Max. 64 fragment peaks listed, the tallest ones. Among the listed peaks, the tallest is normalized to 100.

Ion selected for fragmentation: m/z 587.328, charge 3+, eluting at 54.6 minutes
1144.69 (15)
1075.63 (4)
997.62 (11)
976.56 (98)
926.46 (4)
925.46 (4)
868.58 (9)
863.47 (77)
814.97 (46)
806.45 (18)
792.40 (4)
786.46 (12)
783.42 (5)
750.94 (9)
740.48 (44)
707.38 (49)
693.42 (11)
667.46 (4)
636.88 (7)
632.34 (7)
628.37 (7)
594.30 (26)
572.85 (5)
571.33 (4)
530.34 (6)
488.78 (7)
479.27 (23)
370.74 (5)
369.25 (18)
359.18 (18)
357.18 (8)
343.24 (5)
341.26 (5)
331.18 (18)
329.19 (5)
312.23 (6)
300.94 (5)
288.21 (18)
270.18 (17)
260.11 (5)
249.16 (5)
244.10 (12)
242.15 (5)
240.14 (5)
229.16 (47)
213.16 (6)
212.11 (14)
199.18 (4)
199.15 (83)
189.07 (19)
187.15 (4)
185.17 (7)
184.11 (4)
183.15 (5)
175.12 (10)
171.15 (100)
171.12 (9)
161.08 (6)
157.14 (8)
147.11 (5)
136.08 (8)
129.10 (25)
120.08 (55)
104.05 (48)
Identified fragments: immonium F 120.08 | immonium M 104.05 | y14^2+ 814.97 | y6 740.48 | b2 189.07 | y2 288.21 | y14-17^2+ 806.45 | y9 1144.69 | internal GAD 244.10 | y13^2+ 786.46 | y11^2+ 693.42 | y8 997.62 | y1 175.12 | y7 868.58 | y12^2+ 750.94 | internal DLQ 357.18 | y10^2+ 636.88 | y10-17^2+ 628.37 | y4 530.34 | a2 161.08 | b3 260.11 | y9^2+ 572.85 | y6^2+ 370.74
Top hit: MGADLQFEKPILELR
Certainty: 0.99
Competing matches: none
Modified residues: none; Explained intensity: 34%; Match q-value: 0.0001; Protein: Acetyl-coenzyme A carboxylase carboxyl transferase subunit alpha (accA, A0A1D2LE85); Location: 1-15; Taxon: Brochothrix thermosphacta; Residues whose order the peaks leave open: P10-I11, L12-E13
Likely also present: VVLGVLDGGFAK (2+, m/z 587.85): y1 147.11 | b2 199.15 | b3 312.23 | b4 369.25 | y5 479.27 | y6 594.30 | y7 707.38 | y9 863.47 | y10 976.56 | y11 1075.63

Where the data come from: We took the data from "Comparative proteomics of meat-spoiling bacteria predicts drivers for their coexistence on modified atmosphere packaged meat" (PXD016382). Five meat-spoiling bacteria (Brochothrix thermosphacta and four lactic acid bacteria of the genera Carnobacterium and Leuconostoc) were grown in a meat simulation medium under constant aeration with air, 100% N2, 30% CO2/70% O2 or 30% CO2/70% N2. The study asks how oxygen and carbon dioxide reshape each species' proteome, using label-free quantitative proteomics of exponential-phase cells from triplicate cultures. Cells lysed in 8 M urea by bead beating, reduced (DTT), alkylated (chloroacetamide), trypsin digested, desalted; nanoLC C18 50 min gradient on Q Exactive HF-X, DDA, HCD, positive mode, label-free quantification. The sample: material: bacterial cells; medium: meat simulation medium; time: exponential growth phase. Enzymatic digestion was performed using trypsin. Acquired on Q Exactive HF-X with HCD.